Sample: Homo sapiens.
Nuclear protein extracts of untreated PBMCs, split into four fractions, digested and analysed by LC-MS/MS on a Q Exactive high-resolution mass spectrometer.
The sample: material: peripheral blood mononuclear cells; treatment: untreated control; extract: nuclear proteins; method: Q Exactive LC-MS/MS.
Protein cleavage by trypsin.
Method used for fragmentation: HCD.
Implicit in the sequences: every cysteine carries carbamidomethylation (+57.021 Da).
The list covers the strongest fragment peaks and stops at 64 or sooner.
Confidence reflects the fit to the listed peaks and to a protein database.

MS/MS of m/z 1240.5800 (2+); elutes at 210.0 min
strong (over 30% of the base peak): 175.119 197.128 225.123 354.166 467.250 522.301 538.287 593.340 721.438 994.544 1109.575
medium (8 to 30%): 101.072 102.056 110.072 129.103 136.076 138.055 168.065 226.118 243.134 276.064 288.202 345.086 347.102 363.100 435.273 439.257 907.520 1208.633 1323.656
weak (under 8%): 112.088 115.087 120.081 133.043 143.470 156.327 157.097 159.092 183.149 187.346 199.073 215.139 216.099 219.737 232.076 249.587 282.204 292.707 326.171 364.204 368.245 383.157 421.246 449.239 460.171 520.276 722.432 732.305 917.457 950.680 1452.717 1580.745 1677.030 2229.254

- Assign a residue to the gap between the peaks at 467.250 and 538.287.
  The residue matching the gap of 71.037 is alanine (A), residue mass 71.037.

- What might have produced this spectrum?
  (pyro)-QIELACDSQEDVDSWKASFLR (very strong)

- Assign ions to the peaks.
  y1 at 175.119, y2 at 288.202, y3 at 435.273, y4 at 522.301, y5 at 593.340, y6 at 721.438, y7 at 907.520, y8 at 994.544, y9 at 1109.575, y10 at 1208.633, y11 at 1323.656, y12 at 1452.717, y13 at 1580.745, b2 at 225.123, b3 at 354.166, b4 at 467.250, b5 at 538.287, b4-18 at 449.239, b5-18 at 520.276, a2 at 197.128, a3 at 326.171, a4 at 439.257, int. IE-28 at 215.139, int. SQ at 216.099, int. AC at 232.076, int. IE at 243.134, int. CD at 276.064, int. CDS-18 at 345.086, int. ACD at 347.102, int. CDS at 363.100, int. DSQE at 460.171, imm Q at 101.072, imm E at 102.056, imm R-17 at 112.088, imm F at 120.081, imm C(cam) at 133.043, imm W at 159.092